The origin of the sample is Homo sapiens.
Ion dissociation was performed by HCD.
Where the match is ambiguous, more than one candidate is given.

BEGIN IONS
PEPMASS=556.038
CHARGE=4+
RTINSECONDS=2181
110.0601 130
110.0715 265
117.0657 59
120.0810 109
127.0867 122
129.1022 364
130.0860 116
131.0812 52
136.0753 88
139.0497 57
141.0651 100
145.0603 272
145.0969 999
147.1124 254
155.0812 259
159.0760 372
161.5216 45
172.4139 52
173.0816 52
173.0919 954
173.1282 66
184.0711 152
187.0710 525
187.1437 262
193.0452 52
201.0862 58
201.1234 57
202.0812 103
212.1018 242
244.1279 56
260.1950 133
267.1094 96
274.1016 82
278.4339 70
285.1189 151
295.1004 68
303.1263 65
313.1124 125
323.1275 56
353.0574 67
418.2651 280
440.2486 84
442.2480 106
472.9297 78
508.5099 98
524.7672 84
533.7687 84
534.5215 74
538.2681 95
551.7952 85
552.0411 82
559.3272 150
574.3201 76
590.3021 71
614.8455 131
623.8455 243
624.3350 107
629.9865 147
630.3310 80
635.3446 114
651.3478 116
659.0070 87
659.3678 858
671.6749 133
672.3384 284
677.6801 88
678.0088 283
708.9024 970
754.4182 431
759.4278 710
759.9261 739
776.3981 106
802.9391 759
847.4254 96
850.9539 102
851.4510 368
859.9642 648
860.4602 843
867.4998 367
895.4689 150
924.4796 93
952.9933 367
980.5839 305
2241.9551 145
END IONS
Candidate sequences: {"ATGSGENSTVAEHLIAQHSAIK": 0.90}
Molecular formula: C93H153N29O34 | Theoretical neutral mass: 2220.1135 Da | Cleavages seen: 16 of 21 | Order not shown by the fragments: A1-T2, G3-S4, A16-H18, S19-A20
What each peak is: imm(H) at 110.0715, GS-CO internal at 117.0657, y_1-H2O at 129.1022, y_1-NH3 at 130.0860, TG-CO internal at 131.0812, TG-H2O internal at 141.0651, GS internal at 145.0603, a_2 at 145.0969, y_1 at 147.1124, b_2-H2O at 155.0812, TG internal at 159.0760, b_2 at 173.0919, NS-H2O internal at 184.0711, GE internal at 187.0710, AE internal at 201.0862, y_4-NH3²⁺ at 201.1234, NS internal at 202.0812, b_3-H2O at 212.1018, y_2 at 260.1950, EH internal at 267.1094, SGE internal at 274.1016, NST-H2O internal at 285.1189, NST internal at 303.1263, y_4 at 418.2651, y_13³⁺ at 472.9297, y_10²⁺ at 559.3272, y_11-H2O²⁺ at 614.8455, y_11²⁺ at 623.8455, y_12²⁺ at 659.3678, y_13²⁺ at 708.9024, y_7 at 754.4182, y_14²⁺ at 759.4278, y_14²⁺ isotope at 759.9261, y_15²⁺ at 802.9391, y_16-H2O²⁺ at 850.9539, y_16-NH3²⁺ at 851.4510, y_16²⁺ at 859.9642, y_16²⁺ isotope at 860.4602, y_8 at 867.4998, y_17²⁺ at 924.4796, y_18²⁺ at 952.9933, y_9 at 980.5839